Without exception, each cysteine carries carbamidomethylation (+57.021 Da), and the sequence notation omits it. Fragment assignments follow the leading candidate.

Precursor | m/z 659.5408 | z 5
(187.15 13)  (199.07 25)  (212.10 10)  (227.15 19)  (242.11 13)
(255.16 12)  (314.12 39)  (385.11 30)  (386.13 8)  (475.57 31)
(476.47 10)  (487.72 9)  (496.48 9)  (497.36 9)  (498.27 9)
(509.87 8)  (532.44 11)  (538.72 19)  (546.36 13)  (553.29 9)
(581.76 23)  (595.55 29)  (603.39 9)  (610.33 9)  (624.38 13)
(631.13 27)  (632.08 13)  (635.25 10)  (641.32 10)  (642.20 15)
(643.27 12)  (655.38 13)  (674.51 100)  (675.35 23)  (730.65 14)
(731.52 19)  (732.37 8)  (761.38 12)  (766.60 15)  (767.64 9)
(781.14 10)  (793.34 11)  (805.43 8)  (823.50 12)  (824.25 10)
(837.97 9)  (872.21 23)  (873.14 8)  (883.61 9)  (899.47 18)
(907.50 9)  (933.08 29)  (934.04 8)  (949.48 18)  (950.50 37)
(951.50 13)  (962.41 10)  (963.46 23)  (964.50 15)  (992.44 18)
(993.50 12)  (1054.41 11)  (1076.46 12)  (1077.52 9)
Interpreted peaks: y4 = 553.29 | y5 = 624.38 | y6 = 761.38 | y9 = 1076.46 | y12++ = 674.51 | y15++ = 823.50 | y16++ = 872.21 | b2 = 199.07 | b3 = 314.12 | b4 = 385.11 | b9 = 883.61 | b11++ = 546.36 | b4 13C = 386.13 | y9 13C = 1077.52
Likeliest peptide: [Formyl]-VADALTNAVAHVDDMPNALSALSDLHAHKLR
Posterior probability: 90%
Other candidates: nothing close
Theoretical neutral mass: 3292.6623 Da
Error: +1.6 ppm
Intensity explained: 30%
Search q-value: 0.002
From protein: Hemoglobin subunit alpha (HBA1, P69905)
Protein positions: 63-93
Measured neutral mass: 3292.668 Da
Order not fixed by the main ion series: V1-A2, L5-V9, A10-H11, V12-M15, N17-L19, S20-L22, S23-L25, H28-R31

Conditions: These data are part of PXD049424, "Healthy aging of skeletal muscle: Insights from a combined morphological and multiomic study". The biological material was derived from Homo sapiens. Conditions of this sample: material: skeletal muscle biopsy; clinical group: healthy (no neuromuscular disorder); extract: whole tissue protein lysate, tryptic digest. Protein digestion was performed with trypsin. These are HCD spectra acquired on Orbitrap Fusion Lumos. Expect fragment mass errors of up to 0.5 m/z.